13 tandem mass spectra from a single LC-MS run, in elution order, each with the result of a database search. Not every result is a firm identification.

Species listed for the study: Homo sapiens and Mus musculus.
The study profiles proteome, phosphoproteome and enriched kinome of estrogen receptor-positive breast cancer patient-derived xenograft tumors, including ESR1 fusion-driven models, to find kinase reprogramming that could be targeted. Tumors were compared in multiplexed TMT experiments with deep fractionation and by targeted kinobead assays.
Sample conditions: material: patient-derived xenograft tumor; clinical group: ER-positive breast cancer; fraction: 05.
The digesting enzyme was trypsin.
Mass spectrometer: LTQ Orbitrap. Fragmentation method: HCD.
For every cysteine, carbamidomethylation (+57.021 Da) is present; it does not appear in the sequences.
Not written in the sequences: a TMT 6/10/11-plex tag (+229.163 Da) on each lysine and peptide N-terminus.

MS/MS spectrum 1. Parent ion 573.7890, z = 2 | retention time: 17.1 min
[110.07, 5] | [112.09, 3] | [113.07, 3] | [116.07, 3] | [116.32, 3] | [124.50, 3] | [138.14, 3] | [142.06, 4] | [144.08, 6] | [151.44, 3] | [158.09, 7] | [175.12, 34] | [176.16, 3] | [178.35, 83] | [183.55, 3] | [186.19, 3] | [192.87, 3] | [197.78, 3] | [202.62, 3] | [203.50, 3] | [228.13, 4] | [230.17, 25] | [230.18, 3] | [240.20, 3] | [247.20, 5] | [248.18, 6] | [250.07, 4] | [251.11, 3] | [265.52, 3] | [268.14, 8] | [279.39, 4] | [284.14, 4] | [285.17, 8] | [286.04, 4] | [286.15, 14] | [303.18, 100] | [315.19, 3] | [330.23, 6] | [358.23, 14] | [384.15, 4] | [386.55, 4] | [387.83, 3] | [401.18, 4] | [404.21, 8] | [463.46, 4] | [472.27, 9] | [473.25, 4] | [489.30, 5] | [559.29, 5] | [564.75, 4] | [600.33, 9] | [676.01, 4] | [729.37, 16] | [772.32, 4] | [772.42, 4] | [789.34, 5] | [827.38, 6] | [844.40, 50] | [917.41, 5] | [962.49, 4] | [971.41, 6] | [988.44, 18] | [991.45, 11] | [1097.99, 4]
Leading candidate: no peptide assigned

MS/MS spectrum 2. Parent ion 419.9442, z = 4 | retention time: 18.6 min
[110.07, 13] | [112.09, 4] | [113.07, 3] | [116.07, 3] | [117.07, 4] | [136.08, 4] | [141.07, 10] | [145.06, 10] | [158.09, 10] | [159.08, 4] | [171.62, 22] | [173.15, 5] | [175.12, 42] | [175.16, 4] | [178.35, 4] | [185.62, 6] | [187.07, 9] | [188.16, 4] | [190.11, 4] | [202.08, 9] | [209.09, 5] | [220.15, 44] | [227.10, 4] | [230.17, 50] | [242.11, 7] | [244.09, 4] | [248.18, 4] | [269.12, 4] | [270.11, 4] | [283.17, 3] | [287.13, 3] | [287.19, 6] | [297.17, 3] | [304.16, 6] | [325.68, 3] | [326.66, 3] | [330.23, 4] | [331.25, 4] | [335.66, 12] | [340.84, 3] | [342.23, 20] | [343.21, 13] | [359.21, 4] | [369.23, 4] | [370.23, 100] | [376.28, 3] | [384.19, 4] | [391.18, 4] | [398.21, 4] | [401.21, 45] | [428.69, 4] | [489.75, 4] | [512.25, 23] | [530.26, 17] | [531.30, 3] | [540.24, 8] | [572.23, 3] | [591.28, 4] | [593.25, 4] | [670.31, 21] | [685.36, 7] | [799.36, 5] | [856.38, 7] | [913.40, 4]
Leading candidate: no peptide assigned

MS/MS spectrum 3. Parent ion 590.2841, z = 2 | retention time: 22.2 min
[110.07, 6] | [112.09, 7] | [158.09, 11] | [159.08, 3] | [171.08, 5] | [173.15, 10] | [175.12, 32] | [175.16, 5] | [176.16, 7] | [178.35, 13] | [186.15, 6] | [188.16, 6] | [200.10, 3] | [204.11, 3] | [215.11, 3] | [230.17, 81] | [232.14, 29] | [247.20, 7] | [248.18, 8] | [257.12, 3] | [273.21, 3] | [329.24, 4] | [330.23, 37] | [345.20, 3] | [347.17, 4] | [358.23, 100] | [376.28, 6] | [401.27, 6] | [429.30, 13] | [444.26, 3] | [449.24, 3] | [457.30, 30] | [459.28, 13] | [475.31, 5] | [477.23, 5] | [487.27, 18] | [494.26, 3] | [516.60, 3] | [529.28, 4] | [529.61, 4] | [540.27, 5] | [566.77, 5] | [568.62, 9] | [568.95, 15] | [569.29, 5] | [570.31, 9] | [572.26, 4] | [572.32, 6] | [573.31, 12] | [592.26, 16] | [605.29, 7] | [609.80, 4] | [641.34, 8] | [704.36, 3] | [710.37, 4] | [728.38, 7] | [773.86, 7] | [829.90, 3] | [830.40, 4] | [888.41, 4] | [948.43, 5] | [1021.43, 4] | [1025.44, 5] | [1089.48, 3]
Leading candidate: unidentified

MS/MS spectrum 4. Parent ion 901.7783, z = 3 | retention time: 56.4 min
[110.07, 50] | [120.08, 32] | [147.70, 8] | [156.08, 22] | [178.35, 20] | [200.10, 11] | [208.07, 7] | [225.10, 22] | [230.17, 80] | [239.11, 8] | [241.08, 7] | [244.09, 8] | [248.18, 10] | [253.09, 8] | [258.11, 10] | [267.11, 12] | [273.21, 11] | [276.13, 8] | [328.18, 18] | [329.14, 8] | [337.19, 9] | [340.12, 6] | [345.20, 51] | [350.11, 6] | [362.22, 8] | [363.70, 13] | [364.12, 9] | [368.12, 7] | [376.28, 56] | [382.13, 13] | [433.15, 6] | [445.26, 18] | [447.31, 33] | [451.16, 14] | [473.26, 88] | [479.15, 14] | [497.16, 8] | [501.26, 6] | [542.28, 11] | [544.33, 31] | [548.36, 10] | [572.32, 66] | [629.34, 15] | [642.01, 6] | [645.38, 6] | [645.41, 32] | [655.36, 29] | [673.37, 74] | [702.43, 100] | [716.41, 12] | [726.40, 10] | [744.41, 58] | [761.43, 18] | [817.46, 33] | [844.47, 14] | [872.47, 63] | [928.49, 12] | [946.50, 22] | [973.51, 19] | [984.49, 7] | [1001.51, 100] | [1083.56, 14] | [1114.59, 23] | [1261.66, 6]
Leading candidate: unknown

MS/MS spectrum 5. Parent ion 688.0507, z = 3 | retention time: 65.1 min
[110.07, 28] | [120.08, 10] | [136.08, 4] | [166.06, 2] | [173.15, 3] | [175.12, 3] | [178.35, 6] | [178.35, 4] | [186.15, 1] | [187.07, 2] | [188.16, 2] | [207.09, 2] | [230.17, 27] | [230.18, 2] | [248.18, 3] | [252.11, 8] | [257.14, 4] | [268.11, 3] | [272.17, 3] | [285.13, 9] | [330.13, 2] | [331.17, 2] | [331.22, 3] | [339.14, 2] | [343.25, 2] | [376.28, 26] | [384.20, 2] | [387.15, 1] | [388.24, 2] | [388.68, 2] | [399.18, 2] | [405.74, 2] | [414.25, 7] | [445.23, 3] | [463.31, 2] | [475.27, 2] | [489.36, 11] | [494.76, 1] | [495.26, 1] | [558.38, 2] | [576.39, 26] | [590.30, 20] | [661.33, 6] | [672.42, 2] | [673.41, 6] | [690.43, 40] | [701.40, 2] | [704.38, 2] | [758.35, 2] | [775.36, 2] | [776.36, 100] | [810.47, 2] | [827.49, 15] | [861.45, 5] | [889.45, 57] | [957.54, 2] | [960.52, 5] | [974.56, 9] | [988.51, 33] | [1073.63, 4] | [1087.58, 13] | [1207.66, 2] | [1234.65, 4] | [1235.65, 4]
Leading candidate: not identified
Some peaks fit a peptide that may have been co-isolated: TGSDADLVVFHNSLK [z=3] - y1 (376.28), b2 (388.24), b3 (475.27), y2 (489.36), y3 (576.39), b4 (590.30), b5 (661.33), y4 (690.43), b6 (776.36), y5 (827.49), b7 (889.45), y6 (974.56), b8 (988.51), y7 (1073.63), b9 (1087.58), b10 (1234.65)

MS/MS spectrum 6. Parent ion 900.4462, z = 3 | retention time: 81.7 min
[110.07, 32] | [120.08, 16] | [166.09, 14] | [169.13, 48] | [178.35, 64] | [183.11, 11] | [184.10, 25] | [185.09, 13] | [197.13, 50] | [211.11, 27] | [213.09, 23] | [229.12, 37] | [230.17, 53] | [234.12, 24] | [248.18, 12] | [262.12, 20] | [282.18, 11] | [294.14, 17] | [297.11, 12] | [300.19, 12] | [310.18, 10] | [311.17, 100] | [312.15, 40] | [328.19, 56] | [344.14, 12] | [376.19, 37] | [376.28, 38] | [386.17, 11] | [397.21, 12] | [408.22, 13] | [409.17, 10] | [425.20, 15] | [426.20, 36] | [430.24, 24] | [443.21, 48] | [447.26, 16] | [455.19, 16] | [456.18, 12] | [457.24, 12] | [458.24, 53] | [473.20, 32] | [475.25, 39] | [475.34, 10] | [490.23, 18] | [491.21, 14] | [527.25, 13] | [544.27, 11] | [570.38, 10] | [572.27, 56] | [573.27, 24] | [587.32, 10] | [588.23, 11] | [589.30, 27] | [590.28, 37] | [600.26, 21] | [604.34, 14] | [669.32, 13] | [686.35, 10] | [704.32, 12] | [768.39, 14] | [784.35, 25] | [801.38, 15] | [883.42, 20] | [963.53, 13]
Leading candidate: unassigned

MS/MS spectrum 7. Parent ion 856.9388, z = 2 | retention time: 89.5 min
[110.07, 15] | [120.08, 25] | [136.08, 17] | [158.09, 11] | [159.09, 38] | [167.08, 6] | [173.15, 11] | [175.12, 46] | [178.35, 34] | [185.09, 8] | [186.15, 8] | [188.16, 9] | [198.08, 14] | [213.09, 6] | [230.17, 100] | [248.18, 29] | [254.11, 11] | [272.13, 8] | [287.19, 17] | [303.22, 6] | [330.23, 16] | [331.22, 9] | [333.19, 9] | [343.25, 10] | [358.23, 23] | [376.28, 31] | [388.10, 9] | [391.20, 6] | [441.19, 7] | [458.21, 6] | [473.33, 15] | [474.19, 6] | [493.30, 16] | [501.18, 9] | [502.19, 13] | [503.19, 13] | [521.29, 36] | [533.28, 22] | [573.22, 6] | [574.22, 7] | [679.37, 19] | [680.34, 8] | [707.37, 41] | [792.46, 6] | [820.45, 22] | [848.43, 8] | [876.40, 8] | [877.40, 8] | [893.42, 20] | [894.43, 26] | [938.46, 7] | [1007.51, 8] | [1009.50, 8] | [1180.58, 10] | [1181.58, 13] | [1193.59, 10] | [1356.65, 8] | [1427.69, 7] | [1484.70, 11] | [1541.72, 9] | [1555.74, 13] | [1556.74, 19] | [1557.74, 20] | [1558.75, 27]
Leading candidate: GAYWIPSSFWNR, 0.90
Chemical formula: C80[13C]4H114N19[15N]O19 | Calculated monoisotopic mass: 1711.8674 Da | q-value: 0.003 | Protein: Stabilin-1 (Stab1, Q8R4Y4)
Labelled peaks: y1 (175.12), y7 (893.42), b1 (287.19), b2 (358.23), b3 (521.29), b4 (707.37), b5 (820.45), y1-NH3 (158.09), y2-NH3 (272.13), y3-NH3 (458.21), y7-NH3 (876.40), a2 (330.23), a3 (493.30), a4 (679.37), a5 (792.46), parent-NH3^2 (848.43), immonium F (120.08), immonium Y (136.08), immonium W (159.09), intact tag (230.17), y7-NH3 13C (877.40)

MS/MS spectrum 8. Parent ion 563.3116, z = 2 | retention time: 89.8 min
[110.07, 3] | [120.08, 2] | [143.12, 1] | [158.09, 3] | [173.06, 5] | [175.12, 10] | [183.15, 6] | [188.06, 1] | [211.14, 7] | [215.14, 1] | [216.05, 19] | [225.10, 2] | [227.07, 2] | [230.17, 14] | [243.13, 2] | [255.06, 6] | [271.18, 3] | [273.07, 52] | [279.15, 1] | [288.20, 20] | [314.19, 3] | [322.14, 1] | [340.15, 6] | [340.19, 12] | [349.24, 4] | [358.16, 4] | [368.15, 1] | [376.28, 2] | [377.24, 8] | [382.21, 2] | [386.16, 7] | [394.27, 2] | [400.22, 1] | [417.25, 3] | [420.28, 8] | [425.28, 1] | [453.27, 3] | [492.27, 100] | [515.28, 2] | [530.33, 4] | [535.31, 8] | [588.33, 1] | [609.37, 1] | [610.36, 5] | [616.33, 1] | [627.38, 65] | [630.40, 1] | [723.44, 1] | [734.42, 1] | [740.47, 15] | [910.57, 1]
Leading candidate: no reliable match

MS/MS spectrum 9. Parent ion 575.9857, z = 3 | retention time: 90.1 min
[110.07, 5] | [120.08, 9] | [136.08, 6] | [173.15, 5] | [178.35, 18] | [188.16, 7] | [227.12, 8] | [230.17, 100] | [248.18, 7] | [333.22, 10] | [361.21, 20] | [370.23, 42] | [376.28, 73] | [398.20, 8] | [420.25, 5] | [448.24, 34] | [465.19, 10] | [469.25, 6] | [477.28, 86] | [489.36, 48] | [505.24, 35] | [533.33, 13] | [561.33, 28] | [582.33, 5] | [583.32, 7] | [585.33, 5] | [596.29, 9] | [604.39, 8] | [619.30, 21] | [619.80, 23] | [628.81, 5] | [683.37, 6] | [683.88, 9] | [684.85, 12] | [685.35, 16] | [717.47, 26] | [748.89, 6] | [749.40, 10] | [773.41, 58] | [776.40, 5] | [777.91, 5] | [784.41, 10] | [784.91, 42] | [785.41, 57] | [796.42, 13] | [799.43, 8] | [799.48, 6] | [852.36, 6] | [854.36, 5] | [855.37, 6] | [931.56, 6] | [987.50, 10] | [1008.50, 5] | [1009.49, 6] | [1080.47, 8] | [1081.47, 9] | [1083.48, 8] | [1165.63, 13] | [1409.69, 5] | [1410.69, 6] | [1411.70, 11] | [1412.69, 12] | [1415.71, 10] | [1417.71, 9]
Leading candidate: MSTSFPELDLK, 0.85
Chemical formula: C72[13C]8H130N14[15N]2O23S | Calculated monoisotopic mass: 1724.9425 Da | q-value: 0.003 | Protein: CX3C chemokine receptor 1 (Cx3cr1, Q8BR50)
Labelled peaks: y1 (376.28), y2 (489.36), y3 (604.39), y4 (717.47), y10^2 (683.37), b1 (361.21), b2 (448.24), b7 (1009.49), a1 (333.22), a2 (420.25), immonium F (120.08), intact tag (230.17), y10^2 13C (683.88)

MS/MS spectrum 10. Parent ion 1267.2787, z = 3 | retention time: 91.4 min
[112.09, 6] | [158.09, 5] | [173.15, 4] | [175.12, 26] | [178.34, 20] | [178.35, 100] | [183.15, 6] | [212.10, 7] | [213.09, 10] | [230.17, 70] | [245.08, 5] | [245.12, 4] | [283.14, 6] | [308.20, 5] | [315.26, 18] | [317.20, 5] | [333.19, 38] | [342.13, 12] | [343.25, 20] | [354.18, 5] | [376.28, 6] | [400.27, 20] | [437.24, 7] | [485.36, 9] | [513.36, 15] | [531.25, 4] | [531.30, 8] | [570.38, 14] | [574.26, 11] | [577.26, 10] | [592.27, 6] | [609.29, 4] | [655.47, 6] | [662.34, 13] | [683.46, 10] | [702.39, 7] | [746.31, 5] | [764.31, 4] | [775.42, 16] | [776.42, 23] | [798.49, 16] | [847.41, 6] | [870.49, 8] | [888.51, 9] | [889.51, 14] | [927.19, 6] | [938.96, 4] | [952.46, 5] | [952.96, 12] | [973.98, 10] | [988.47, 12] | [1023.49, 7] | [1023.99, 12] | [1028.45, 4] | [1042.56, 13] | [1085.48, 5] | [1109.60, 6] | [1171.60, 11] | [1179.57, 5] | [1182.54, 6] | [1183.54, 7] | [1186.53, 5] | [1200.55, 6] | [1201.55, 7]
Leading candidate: unassigned

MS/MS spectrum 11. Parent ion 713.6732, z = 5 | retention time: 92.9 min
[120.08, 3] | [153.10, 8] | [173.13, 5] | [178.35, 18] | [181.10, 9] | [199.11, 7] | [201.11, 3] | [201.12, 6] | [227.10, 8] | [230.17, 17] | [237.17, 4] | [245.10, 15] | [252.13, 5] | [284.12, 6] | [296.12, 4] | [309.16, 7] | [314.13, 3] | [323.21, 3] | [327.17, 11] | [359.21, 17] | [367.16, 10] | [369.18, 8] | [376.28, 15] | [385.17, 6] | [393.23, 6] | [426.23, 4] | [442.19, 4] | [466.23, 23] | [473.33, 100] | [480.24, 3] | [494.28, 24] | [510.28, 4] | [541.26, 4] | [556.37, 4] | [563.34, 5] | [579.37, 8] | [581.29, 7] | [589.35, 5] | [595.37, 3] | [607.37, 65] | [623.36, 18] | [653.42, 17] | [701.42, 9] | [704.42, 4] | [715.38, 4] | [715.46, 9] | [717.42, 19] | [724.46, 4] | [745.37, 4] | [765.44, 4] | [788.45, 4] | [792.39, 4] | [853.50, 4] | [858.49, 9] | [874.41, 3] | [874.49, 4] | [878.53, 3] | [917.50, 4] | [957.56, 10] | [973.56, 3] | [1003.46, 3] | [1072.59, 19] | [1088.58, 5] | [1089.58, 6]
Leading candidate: no reliable match

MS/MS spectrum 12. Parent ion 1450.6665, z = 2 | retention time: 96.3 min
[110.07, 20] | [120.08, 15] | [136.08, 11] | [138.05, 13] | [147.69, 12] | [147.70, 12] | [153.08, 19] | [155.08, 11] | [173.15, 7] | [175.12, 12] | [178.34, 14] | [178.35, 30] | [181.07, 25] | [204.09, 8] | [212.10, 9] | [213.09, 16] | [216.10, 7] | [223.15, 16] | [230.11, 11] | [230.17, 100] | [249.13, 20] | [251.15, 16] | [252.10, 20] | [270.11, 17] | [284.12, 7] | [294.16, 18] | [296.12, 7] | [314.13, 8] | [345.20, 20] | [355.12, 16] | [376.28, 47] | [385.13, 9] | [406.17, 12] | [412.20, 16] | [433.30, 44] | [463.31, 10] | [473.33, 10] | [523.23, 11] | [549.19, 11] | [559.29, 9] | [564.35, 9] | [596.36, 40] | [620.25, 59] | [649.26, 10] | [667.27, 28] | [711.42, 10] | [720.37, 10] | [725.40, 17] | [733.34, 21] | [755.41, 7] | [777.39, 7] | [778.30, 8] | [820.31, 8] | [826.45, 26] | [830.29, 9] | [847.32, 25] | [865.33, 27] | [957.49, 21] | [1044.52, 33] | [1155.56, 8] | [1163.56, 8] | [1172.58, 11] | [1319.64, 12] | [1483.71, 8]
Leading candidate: none found

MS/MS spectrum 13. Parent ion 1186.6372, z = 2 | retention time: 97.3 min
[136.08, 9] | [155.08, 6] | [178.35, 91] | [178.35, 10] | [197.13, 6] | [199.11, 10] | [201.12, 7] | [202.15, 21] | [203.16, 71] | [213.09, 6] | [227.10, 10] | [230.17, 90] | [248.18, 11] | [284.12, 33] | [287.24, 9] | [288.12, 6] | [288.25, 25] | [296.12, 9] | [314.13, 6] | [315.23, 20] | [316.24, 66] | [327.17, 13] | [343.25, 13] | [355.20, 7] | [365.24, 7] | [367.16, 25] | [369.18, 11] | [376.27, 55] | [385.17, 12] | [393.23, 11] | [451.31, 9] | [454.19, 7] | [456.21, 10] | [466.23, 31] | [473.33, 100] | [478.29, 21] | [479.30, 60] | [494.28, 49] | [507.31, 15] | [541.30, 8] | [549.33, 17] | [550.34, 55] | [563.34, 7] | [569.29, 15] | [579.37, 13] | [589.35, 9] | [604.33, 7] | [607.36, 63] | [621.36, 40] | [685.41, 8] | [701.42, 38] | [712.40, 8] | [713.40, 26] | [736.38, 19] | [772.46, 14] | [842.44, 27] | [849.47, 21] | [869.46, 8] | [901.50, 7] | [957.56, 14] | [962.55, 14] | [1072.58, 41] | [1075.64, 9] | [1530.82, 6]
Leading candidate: no reliable match
Some peaks fit a peptide that may have been co-isolated: YTLPPGVDPTQVSSSLSPEGTLTVEAPMPK [z=3] - y1 (376.27), y2 (473.33), b2 (494.28), b3 (607.36), y4 (701.42), y5 (772.46), y6 (901.50), b7 (957.56), b8 (1072.58)